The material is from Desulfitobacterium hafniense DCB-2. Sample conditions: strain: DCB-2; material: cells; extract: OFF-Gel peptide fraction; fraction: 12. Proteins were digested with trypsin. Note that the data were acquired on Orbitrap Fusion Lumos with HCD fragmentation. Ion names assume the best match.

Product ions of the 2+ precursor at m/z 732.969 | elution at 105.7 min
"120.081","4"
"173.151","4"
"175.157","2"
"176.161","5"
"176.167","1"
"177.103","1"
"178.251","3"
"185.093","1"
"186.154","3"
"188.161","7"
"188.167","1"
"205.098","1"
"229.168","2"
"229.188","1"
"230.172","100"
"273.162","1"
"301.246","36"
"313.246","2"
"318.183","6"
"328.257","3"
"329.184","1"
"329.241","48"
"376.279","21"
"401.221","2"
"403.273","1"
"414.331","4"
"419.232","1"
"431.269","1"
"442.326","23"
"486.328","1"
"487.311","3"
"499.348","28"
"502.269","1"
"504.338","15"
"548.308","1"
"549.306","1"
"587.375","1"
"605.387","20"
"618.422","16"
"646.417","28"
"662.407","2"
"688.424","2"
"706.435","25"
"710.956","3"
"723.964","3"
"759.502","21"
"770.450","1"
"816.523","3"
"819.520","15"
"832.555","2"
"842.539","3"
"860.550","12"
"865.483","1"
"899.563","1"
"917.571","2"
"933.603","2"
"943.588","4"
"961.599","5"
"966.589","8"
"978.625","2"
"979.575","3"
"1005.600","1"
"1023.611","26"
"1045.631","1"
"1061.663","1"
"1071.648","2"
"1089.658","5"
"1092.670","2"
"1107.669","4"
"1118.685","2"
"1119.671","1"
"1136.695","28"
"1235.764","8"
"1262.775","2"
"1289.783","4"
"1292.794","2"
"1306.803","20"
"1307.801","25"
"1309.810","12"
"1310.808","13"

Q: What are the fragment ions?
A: 376.279 y1 +K[TMT6plex], 504.338 y2 +Q, 605.387 y3 +T, 706.435 y4 +T, 819.520 y5 +L, 966.589 y6 +F, 1023.611 y7 +G, 1136.695 y8 +L, 329.241 b1 +[TMT6plex]-V, 442.326 b2 +L, 499.348 b3 +G, 646.417 b4 +F, 759.502 b5 +L, 860.550 b6 +T, 961.599 b7 +T, 1089.658 b8 +Q, 486.328 y2-H2O, 487.311 y2-NH3, 587.375 y3-H2O, 688.424 y4-H2O, 1005.600 y7-H2O, 1118.685 y8-H2O, 1119.671 y8-NH3, 842.539 b6-H2O, 943.588 b7-H2O, 1071.648 b8-H2O, 301.246 a1, 414.331 a2, 618.422 a4, 832.555 a6, 933.603 a7, 1061.663 a8, 723.964 precursor-H2O²⁺, 177.103 internal-GF-CO, 205.098 internal-GF, 318.183 internal-LGF, 419.232 internal-GFLT, 431.269 internal-LGFL, 120.081 immonium F, 230.172 tag ion

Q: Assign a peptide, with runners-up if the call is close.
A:
  [TMT6plex]-VLGFLTTQK[TMT6plex]	99%

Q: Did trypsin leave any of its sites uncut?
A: No.

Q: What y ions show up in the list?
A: y1, y2, y3, y4, y5, y6, y7 and y8.